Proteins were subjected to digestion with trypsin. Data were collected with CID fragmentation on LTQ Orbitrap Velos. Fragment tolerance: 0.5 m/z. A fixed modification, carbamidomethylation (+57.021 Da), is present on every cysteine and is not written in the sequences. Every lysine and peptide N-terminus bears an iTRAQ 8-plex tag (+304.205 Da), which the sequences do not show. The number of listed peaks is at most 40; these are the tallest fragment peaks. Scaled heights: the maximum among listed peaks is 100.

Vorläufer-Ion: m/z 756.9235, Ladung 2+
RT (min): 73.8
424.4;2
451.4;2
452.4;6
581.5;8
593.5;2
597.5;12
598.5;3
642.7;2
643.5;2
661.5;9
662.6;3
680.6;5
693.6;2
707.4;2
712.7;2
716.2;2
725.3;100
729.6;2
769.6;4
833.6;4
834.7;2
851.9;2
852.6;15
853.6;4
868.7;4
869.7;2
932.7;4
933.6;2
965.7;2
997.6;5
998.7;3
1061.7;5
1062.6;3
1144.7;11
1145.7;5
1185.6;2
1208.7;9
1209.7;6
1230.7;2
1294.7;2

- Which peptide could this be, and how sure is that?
  FEVGDIM[Oxidation]LIR
Probability correct: 0.99

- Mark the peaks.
  852.6 -> b5, 661.5 -> y5, 581.5 -> b2, 452.4 -> b1, 680.6 -> b3, 1061.7 -> y9, 853.6 -> b5 iso1, 833.6 -> y7, 932.7 -> y8, 1062.6 -> y9 iso1, 933.6 -> y8 iso1, 965.7 -> b6, 424.4 -> a1